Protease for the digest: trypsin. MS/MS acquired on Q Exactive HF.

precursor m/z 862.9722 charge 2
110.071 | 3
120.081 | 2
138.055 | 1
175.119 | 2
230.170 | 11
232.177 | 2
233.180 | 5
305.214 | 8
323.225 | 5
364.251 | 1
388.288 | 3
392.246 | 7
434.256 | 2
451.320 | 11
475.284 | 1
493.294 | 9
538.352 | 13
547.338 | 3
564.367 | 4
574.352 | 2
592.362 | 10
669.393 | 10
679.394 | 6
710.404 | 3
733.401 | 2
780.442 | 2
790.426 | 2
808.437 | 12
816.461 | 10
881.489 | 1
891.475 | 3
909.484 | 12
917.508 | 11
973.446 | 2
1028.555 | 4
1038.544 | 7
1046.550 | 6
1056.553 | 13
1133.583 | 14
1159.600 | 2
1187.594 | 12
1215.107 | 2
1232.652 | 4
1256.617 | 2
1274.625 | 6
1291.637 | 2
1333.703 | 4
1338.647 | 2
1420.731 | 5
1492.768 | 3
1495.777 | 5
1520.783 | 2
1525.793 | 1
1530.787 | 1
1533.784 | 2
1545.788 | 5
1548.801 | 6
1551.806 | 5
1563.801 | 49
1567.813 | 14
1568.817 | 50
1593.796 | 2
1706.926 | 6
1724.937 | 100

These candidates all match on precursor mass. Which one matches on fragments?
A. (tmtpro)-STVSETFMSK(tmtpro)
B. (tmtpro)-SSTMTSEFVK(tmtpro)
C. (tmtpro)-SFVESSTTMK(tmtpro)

(tmtpro)-STVSETFMSK(tmtpro) (A).

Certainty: high
Peak identities:
m/z 120.081: Imm-F
m/z 305.214: intact tag
m/z 364.251: a(1)
m/z 392.246: b(1)
m/z 451.320: y(1)
m/z 475.284: b(2)-H2O
m/z 493.294: b(2)
m/z 538.352: y(2)
m/z 564.367: a(3)
m/z 574.352: b(3)-H2O
m/z 592.362: b(3)
m/z 669.393: y(3)
m/z 679.394: b(4)
m/z 780.442: a(5)
m/z 790.426: b(5)-H2O
m/z 808.437: b(5)
m/z 816.461: y(4)
m/z 881.489: a(6)
m/z 891.475: b(6)-H2O
m/z 909.484: b(6)
m/z 917.508: y(5)
m/z 1028.555: a(7)
m/z 1038.544: b(7)-H2O
m/z 1046.550: y(6)
m/z 1056.553: b(7)
m/z 1133.583: y(7)
m/z 1159.600: a(8)
m/z 1187.594: b(8)
m/z 1232.652: y(8)
m/z 1256.617: b(9)-H2O
m/z 1274.625: b(9)
m/z 1333.703: y(9)
m/z 1724.937: prec